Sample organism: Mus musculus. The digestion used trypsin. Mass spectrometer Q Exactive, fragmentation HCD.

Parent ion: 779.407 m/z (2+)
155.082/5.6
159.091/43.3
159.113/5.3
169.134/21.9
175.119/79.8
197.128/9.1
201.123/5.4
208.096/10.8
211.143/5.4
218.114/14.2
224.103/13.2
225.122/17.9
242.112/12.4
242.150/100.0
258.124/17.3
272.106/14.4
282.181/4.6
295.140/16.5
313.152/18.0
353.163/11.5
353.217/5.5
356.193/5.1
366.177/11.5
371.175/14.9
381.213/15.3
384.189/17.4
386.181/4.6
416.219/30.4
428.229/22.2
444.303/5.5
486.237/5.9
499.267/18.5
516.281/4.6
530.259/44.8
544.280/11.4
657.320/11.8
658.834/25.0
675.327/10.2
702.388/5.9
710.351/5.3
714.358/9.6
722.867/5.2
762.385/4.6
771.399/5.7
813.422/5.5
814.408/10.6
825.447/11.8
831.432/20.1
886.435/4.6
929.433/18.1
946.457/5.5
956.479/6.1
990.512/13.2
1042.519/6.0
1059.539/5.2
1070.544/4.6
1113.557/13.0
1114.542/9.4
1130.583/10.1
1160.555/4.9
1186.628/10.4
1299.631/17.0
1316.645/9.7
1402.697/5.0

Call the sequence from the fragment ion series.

The neutral mass of the precursor (m/z 779.407, 2+) is 1556.799 Da.

y series, reading in from the C-terminus, initial value water plus a proton (19.018):
y1 175.119: +156.101 = R
y3 444.303: +269.184 = a gap that fits L/I + R (order open)
y5 702.388: +258.085 = maybe E + E
y6 831.432: +129.044 = E
y7 946.457: +115.025 = D
y8 1059.539: +113.082 = L/I
y9 1130.583: +71.044 = A
Delta (MH+ - last y): 427.22 = a gap, left open

b ladder from the N-terminus, baseline proton = 1.007:
b2 242.150: +241.143 = a gap that fits L/I + Q (order open)
b3 428.229: +186.079 = W
b4 499.267: +71.038 = A

Sequence with mass gaps: [gap 241.143]WALDE[gap 258.085][gap 269.184]R. Any L could be I.

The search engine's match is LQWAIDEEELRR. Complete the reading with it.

- LQ: calculated 241.143, observed 241.143
- EE: calculated 258.085, observed 258.085
- LR: calculated 269.185, observed 269.184
The peptide's calculated mass is 1556.795 Da.

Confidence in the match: confident
Peak annotations: [(242.150, "b2"), (175.119, "y1"), (159.091, "immonium W"), (416.219, "y6²⁺"), (658.834, "y10²⁺"), (428.229, "b3"), (831.432, "y6"), (499.267, "b4"), (929.433, "y7-NH3"), (225.122, "b2-NH3"), (258.124, "internal WA"), (1299.631, "y10-NH3"), (1113.557, "y9-NH3"), (814.408, "y6-NH3"), (1130.583, "y9"), (1042.519, "y8-NH3"), (702.388, "y5"), (486.237, "internal WAID"), (444.303, "y3"), (813.422, "y6-H2O"), (946.457, "y7"), (710.351, "b6-NH3"), (722.867, "y11²⁺"), (1059.539, "y8"), (386.181, "internal QWA")]